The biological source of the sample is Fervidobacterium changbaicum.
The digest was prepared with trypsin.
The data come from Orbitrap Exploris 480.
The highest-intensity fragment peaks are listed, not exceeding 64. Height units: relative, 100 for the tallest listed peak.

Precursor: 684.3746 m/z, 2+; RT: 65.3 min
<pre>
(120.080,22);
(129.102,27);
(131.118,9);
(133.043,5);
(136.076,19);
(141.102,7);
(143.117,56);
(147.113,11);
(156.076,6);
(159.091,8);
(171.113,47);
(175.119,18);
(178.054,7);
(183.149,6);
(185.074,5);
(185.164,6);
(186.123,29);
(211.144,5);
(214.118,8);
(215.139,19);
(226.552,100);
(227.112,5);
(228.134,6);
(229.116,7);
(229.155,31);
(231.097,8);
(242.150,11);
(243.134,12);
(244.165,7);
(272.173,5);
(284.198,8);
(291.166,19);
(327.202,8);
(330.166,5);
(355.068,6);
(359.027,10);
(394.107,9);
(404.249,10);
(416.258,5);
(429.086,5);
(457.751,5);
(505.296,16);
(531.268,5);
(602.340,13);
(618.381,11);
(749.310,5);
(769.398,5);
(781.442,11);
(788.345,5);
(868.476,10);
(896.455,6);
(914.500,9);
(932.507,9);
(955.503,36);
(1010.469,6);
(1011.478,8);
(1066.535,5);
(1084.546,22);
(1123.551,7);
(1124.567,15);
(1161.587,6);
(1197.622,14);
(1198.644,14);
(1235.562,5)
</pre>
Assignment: AVLESSYLTISGK
Probability: 99%
Calculated monoisotopic mass: 1366.7344 Da
Explained intensity: 42%
Backbone bonds with an ion: 10 of 12
Species: Fervidobacterium changbaicum
Precursor neutral mass: 1366.735 Da
Fragment matches:
y1+ 147.11
y3+ 291.17
y4+ 404.25
y5+ 505.30
y6+ 618.38
y7+ 781.44
y8+ 868.48
y9+ 955.50
y10+ 1084.55
y11+ 1197.62
b2+ 171.11
b3+ 284.20
y1-H2O+ 129.10
y2-H2O+ 186.12
y10-H2O+ 1066.54
a2+ 143.12
internal-LES 330.17
Imm-Y 136.08